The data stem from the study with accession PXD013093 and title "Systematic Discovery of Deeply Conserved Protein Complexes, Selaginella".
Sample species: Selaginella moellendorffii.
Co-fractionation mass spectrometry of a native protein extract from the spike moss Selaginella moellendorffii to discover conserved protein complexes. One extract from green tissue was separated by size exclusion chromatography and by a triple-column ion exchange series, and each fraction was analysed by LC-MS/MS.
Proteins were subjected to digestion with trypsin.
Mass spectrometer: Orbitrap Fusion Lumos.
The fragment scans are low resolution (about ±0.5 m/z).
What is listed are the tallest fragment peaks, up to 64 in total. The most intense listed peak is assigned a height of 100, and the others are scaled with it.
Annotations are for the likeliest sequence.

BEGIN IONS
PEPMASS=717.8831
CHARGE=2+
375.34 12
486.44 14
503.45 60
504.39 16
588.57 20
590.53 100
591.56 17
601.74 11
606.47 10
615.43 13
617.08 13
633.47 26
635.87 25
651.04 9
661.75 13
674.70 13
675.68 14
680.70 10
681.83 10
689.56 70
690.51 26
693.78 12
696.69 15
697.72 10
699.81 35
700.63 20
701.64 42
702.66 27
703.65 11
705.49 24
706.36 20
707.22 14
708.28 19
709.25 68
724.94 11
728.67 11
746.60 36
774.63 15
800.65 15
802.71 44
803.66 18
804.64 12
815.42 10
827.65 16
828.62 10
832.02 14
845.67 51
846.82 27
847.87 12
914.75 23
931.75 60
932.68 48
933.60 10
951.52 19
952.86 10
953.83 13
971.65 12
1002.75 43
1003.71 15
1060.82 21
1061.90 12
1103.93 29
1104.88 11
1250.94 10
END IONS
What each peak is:
m/z 375.34: y3
m/z 503.45: y5
m/z 590.53: y6
m/z 689.56: y7
m/z 802.71: y8
m/z 931.75: y9
m/z 1002.75: y10
m/z 1103.93: y11
m/z 1250.94: y12
m/z 674.70: y13++
m/z 633.47: b6
m/z 746.60: b7
m/z 845.67: b8
m/z 1060.82: b11
m/z 615.43: b6-H2O
m/z 827.65: b8-H2O
m/z 971.65: b10-H2O
m/z 486.44: b5-H2O or y5-NH3
m/z 914.75: b9-H2O or y9-NH3
m/z 709.25: p-H2O++
m/z 591.56: y6 13C
m/z 690.51: y7 13C
m/z 803.66: y8 13C
m/z 828.62: b8-H2O 13C
m/z 846.82: b8 13C
m/z 1003.71: y10 13C
m/z 1061.90: b11 13C
m/z 1104.88: y11 13C
Peptide matches:
* SPFTAELVSGASLR	99%
Mods: none | Chemical formula: C63H103N17O21 | Matched intensity: 59% | Cleavages seen: 10 of 13 | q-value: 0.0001 | Source protein: Peptidase S9 prolyl oligopeptidase catalytic domain-containing protein (SELMODRAFT_78836, D8QVA1) | Location: 18-31 | Taxon: Selaginella moellendorffii | Precursor neutral mass: 1433.752 Da | Residues the ladder does not order: G10-A11, S12-R14